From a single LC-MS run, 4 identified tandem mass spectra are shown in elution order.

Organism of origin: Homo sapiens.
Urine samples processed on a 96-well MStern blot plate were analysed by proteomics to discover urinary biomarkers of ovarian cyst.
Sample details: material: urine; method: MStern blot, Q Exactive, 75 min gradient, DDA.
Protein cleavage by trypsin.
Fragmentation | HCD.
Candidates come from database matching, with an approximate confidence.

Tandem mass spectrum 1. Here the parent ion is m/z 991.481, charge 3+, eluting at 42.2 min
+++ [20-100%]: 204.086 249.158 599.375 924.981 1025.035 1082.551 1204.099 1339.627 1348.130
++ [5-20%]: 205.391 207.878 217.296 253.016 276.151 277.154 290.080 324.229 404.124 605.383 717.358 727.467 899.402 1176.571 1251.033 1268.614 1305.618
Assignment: YIC(cam)ENQDSISSKLKEC(cam)C(cam)EKPLLEK via the M+1 peak
Posterior probability: 90%
Share of listed intensity explained: 73%
Backbone bonds with an ion: 10 of 23
Order not shown by the fragments: Y1-I2, C3-Q6, S8-I9, S10-L13, C16-E18, P20-L22, E23-K24
Fragment matches:
* 276.151 = y2
* 599.375 = y5
* 727.467 = y6
* 1176.571 = y9
* 1305.618 = y10
* 717.358 = y11++
* 924.981 = y15++
* 1025.035 = y17++
* 1082.551 = y18++
* 1348.130 = y22++
* 277.154 = b2
* 1339.627 = b22-H2O++
* 249.158 = a2
* 290.080 = int C(cam)E
* 324.229 = int PLL
* 404.124 = int C(cam)EN

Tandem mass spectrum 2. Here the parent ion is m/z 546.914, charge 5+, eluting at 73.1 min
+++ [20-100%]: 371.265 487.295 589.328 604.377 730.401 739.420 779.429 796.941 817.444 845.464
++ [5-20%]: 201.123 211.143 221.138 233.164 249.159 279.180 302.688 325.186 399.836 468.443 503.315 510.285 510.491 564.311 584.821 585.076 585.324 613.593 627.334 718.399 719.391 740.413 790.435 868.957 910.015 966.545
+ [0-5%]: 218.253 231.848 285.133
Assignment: AIPLFGNSLKPDSLRFQLETSLKR
Posterior probability: 90%
Share of listed intensity explained: 46%
Backbone bonds with an ion: 6 of 23
Order not shown by the fragments: A1-L4, G6-K10, S13-E19, T20-R24
Fragment matches:
* 604.377 = y5
* 302.688 = y5++
* 739.420 = y12++
* 796.941 = y13++
* 845.464 = y14++
* 730.401 = y19+++
* 779.429 = y20+++
* 718.399 = b14-H2O++
* 201.123 = int SL
* 211.143 = int IP

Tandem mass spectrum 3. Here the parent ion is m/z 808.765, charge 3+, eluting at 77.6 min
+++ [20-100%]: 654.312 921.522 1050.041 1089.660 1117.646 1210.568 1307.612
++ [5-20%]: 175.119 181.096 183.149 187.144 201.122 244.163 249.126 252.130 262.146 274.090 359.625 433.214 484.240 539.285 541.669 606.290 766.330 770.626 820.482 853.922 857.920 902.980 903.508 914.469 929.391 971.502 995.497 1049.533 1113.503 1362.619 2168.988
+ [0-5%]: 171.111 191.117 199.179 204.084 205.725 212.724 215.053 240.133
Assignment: WRLPPLGTPVPPALYC(cam)QATMR
Posterior probability: 90%
Share of listed intensity explained: 52%
Backbone bonds with an ion: 8 of 20
Order not shown by the fragments: W1-G7, P9-V10, A13-L14, C16-M20
Fragment matches:
* 175.119 = y1
* 766.330 = y6
* 929.391 = y7
* 1113.503 = y9
* 1210.568 = y10
* 1307.612 = y11
* 654.312 = y11++
* 820.482 = b7
* 921.522 = b8
* 1117.646 = b10
* 903.508 = b8-H2O
* 171.111 = int LG

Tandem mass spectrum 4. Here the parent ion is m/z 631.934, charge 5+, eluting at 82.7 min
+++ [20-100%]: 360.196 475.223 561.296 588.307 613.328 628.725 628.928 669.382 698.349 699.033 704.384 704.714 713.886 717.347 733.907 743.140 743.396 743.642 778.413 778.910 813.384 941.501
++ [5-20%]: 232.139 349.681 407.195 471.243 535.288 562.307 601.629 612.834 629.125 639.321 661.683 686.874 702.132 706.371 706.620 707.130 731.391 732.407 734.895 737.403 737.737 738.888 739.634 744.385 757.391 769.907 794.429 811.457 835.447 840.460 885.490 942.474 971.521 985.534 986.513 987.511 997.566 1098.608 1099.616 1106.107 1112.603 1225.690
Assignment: WFERLQAIEHELHELGLLKDHSLEGR
Posterior probability: 90%
Share of listed intensity explained: 19%
Backbone bonds with an ion: 11 of 25
Order not shown by the fragments: W1-F2, E3-E9, H10-L12, G16-L18, S22-E24, G25-R26
Fragment matches:
* 232.139 = y2
* 561.296 = y5
* 698.349 = y6
* 349.681 = y6++
* 813.384 = y7
* 407.195 = y7++
* 471.243 = y8++
* 612.834 = y11++
* 669.382 = y12++
* 733.907 = y13++
* 535.288 = y14+++
* 661.683 = y17+++
* 941.501 = y24+++